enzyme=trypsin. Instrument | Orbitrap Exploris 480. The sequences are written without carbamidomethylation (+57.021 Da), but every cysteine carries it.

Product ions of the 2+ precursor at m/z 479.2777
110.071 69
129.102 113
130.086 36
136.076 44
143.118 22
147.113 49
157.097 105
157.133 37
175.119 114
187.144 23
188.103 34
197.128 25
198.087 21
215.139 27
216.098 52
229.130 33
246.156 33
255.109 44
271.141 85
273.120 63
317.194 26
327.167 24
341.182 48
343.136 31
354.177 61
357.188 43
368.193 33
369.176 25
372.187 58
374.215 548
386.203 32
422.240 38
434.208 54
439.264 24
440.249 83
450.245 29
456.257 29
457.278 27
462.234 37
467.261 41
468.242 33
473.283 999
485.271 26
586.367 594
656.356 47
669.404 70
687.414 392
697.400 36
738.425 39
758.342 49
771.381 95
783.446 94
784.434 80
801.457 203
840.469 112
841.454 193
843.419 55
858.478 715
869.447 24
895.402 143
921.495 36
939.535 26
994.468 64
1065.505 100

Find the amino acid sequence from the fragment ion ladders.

The precursor m/z of 479.2777 at charge 2+ translates to a neutral mass of 956.541 Da.

The y series goes from the C-terminus, and its starting value is water plus a proton (19.018):
y1 175.119: +156.101 = R
y2 246.156: +71.037 = A
y3 317.194: +71.038 = A
y4 374.215: +57.021 = G
y5 473.283: +99.068 = V
y6 586.367: +113.084 = L/I
y7 687.414: +101.047 = T
y8 801.457: +114.043 = N
y9 858.478: +57.021 = G
Remaining mass between the last y ion and MH+: 99.07 = V

For the b series, read from the N-terminus and start from a proton (1.007):
b ion 157.097: +156.090 = possibly R, or G + V (order not shown)
b ion 271.141: +114.044 = N
b ion 372.187: +101.046 = T
b ion 485.271: +113.084 = L/I

matched_peptide = VGNTLVGAAR; calculated_mass = 956.540 Da. The mass differences alone cannot distinguish L from I.

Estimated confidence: confident
Peaks accounted for:
m/z 175.119: y1
m/z 246.156: y2
m/z 317.194: y3
m/z 374.215: y4
m/z 473.283: y5
m/z 586.367: y6
m/z 687.414: y7
m/z 801.457: y8
m/z 858.478: y9
m/z 157.097: b2
m/z 271.141: b3
m/z 372.187: b4
m/z 485.271: b5
m/z 229.130: y2-NH3
m/z 357.188: y4-NH3
m/z 456.257: y5-NH3
m/z 669.404: y7-H2O
m/z 784.434: y8-NH3
m/z 840.469: y9-H2O
m/z 841.454: y9-NH3
m/z 354.177: b4-H2O
m/z 467.261: b5-H2O
m/z 468.242: b5-NH3
m/z 129.102: a2
m/z 457.278: a5
m/z 187.144: TL-CO internal
m/z 188.103: NT-CO internal
m/z 197.128: TL-H2O internal
m/z 198.087: NT-H2O internal
m/z 215.139: TL internal
m/z 216.098: NT internal
m/z 255.109: GNT-H2O internal
m/z 273.120: GNT internal
m/z 386.203: GNTL internal